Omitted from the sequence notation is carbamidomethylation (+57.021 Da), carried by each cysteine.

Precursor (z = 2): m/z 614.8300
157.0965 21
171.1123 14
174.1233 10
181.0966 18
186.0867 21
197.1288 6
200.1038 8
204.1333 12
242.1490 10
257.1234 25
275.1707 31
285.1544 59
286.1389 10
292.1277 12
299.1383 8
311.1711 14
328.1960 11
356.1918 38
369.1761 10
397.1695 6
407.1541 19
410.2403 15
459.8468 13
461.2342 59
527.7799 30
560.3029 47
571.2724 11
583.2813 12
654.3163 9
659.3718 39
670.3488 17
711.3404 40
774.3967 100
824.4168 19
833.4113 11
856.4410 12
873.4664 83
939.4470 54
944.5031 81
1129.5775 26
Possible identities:
* VGQAVDVVGQ(deam)AGK [almost certain]
Precursor mass error: -0.4 ppm
Residues whose order the peaks leave open: G9-Q10, G12-K13
Assigned peaks: 157.0965 (b(2)), 171.1123 (AV internal), 186.0867 (GQ internal), 200.1038 (QA internal), 204.1333 (y(2)), 257.1234 (GQA internal), 275.1707 (y(3)), 285.1544 (b(3)), 286.1389 (AVD internal), 328.1960 (a(4)), 356.1918 (b(4)), 461.2342 (y(5)), 527.7799 (y(11)-H2O++), 560.3029 (y(6)), 659.3718 (y(7)), 774.3967 (y(8)), 856.4410 (y(9)-NH3), 873.4664 (y(9)), 944.5031 (y(10)), 1129.5775 (y(12))

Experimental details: The origin of the sample is Homo sapiens. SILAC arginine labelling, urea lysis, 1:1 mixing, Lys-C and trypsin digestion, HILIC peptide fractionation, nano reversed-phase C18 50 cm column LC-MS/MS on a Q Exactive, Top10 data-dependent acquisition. Recorded for this sample: strain: U2OS; material: whole cell lysate; method: SILAC (light vs heavy arginine), Q Exactive Top10 DDA. Cleaved with trypsin. Fragmentation technique: HCD.